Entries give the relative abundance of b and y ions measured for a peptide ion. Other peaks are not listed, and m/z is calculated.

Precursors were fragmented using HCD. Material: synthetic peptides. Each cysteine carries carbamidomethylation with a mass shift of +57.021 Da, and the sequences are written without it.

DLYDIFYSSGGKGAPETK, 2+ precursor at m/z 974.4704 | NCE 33
147.113	7% [y1]
229.118	71% [b2]
248.160	27% [y2]
377.203	2% [y3]
392.182	35% [b3]
466.246	1% [y10++]
474.256	65% [y4]
507.209	100% [b4]
509.762	3% [y11++]
591.293	8% [y12++]
602.314	27% [y6]
620.293	24% [b5]
664.828	12% [y13++]
721.370	9% [y14++]
730.409	8% [y7]
767.361	13% [b6]
778.883	4% [y15++]
787.431	10% [y8]
844.452	22% [y9]
860.415	9% [y16++]
930.424	4% [b7]
931.484	25% [y10]
1017.456	2% [b8]
1018.516	60% [y11]
1181.580	56% [y12]
1328.648	57% [y13]
1403.648	3% [b13]
1441.732	7% [y14]
1474.685	6% [b14]
1556.759	7% [y15]

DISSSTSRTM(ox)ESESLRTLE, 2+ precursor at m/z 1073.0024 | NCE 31
148.060	6% [y1]
229.118	14% [b2]
261.145	6% [y2]
316.150	6% [b3]
518.293	9% [y4]
718.409	39% [y6]
777.875	7% [y13++]
834.395	12% [b8]
847.452	12% [y7]
892.410	16% [b16++]
934.484	42% [y8]
999.476	12% [b18++]
1015.489	100% [y18++]
1063.527	11% [y9]
1211.521	15% [b11]
1427.595	9% [b13]

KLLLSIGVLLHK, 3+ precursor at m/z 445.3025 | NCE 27
147.113	9% [y1]
242.186	1% [b2]
255.674	12% [y4++]
284.172	23% [y2]
305.208	8% [y5++]
333.719	30% [y6++]
355.270	2% [b3]
363.250	2% [b7++]
390.261	9% [y7++]
397.256	29% [y3]
433.777	5% [y8++]
468.354	12% [b4]
490.319	1% [y9++]
510.340	52% [y4]
546.861	13% [y10++]
555.386	61% [b5]
594.397	2% [b11++]
603.403	8% [y11++]
609.408	17% [y5]
666.430	100% [y6]
725.492	29% [b7]
779.514	9% [y7]
824.560	13% [b8]
866.546	14% [y8]
937.644	2% [b9]
979.630	6% [y9]
1050.729	1% [b10]

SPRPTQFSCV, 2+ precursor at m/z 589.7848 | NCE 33
118.086	10% [y1]
185.092	2% [b2]
270.150	1% [b5++]
278.117	83% [y2]
334.180	14% [b6++]
341.193	27% [b3]
365.149	11% [y3]
407.714	16% [b7++]
438.246	1% [b4]
451.230	16% [b8++]
512.217	2% [y4]
531.245	3% [b9++]
539.294	15% [b5]
667.352	100% [b6]
814.421	56% [b7]
838.376	2% [y7]
901.453	85% [b8]
994.477	2% [y8]
1061.483	15% [b9]